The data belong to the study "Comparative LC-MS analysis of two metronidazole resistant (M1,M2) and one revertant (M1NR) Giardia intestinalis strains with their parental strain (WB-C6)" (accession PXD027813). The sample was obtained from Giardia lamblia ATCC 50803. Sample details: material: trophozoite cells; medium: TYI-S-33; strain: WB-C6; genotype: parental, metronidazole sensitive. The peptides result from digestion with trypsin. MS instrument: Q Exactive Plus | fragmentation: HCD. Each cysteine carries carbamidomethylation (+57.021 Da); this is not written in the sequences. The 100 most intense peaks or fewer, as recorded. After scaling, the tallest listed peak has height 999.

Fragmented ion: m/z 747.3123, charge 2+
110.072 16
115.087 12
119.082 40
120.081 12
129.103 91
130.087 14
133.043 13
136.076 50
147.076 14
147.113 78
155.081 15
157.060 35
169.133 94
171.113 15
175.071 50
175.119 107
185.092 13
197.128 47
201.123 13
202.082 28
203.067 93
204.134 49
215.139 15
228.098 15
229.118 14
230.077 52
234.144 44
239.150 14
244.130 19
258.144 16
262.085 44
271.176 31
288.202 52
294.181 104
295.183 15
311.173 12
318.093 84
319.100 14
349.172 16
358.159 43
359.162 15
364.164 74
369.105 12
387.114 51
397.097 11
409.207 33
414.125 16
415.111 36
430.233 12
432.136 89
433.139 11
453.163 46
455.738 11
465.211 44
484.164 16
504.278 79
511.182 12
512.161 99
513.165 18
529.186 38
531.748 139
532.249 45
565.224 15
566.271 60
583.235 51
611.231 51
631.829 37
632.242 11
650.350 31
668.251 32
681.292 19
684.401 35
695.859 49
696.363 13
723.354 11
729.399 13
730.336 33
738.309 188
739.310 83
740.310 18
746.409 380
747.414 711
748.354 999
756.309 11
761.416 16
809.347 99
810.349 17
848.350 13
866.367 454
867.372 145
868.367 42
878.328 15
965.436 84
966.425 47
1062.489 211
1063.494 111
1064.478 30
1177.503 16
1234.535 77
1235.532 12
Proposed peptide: SDDNPVGAGDTTCGK [0.99]
Precursor error: +0.0 ppm
Backbone bonds with an ion: 12 of 14
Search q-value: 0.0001
Source protein: VSP (GL50803_0011521, A8BQM2)
Measured neutral mass: 1492.610 Da
Order not shown by the fragments: S1-D2, D10-T11
Marked peaks:
m/z 129.103: y1-H2O+
m/z 130.087: y1-NH3+
m/z 133.043: immonium C(cam)
m/z 147.113: y1+
m/z 169.133: int PV-CO
m/z 175.071: a2+
m/z 197.128: int PV
m/z 202.082: int DN-CO
m/z 203.067: b2+
m/z 204.134: y2+
m/z 230.077: int DN
m/z 262.085: int TC
m/z 311.173: int NPV
m/z 318.093: b3+
m/z 364.164: y3+
m/z 414.125: b4-H2O+
m/z 415.111: b4-NH3+
m/z 432.136: b4+
m/z 433.139: b4+ isotope
m/z 465.211: y4+
m/z 511.182: b5-H2O+
m/z 512.161: b5-NH3+
m/z 513.165: b5-NH3+ isotope
m/z 529.186: b5+
m/z 531.748: y11++
m/z 532.249: y11++ isotope
m/z 611.231: b6-NH3+
m/z 668.251: b7-NH3+
m/z 681.292: y6+
m/z 738.309: y7+
m/z 739.310: y7+ isotope
m/z 740.310: y7+ 2nd isotope
m/z 756.309: b8+
m/z 809.347: y8+
m/z 810.349: y8+ isotope
m/z 848.350: y9-H2O+
m/z 866.367: y9+
m/z 867.372: y9+ isotope
m/z 868.367: y9+ 2nd isotope
m/z 965.436: y10+
m/z 1062.489: y11+
m/z 1063.494: y11+ isotope